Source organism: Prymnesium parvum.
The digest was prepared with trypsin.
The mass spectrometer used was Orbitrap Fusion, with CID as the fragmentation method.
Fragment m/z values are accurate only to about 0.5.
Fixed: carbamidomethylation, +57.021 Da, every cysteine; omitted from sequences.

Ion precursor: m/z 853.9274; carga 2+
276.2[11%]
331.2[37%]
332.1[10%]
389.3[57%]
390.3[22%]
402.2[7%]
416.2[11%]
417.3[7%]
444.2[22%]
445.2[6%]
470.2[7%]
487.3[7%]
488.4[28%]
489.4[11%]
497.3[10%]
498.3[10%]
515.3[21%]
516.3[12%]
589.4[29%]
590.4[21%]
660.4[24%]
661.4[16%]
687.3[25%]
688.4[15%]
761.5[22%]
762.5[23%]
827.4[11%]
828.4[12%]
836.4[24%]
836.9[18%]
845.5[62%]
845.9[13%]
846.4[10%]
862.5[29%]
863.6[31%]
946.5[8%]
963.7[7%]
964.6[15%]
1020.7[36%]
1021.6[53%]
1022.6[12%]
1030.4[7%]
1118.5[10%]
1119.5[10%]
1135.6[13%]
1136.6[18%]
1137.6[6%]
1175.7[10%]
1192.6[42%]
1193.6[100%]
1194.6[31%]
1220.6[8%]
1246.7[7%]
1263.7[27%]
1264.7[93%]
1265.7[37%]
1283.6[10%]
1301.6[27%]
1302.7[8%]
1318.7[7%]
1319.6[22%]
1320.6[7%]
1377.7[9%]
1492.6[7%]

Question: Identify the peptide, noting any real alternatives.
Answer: TNDIAGDGTTTATVLTR, firm

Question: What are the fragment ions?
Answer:
276.2  y2
331.2  b3
389.3  y3
416.2  a4
444.2  b4
445.2  b4 M+1
487.3  a5
488.4  y4
489.4  y4 M+1
497.3  b5-H2O
498.3  b5-NH3
515.3  b5
589.4  y5
660.4  y6
687.3  b7
761.5  y7
827.4  b9-H2O
828.4  b9-NH3
862.5  y8
946.5  y9-NH3 or b10
963.7  y9
1020.7  y10
1030.4  b11-NH3
1118.5  b12
1135.6  y11
1175.7  y12-NH3
1192.6  y12
1246.7  y13-NH3
1263.7  y13
1301.6  b14-NH3
1302.7  b14-NH3 M+1
1318.7  b14

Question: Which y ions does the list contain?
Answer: y2, y3, y4, y5, y6, y7, y8, y9, y10, y11, y12 and y13.

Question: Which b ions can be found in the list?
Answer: b3, b4, b5, b7, b12 and b14.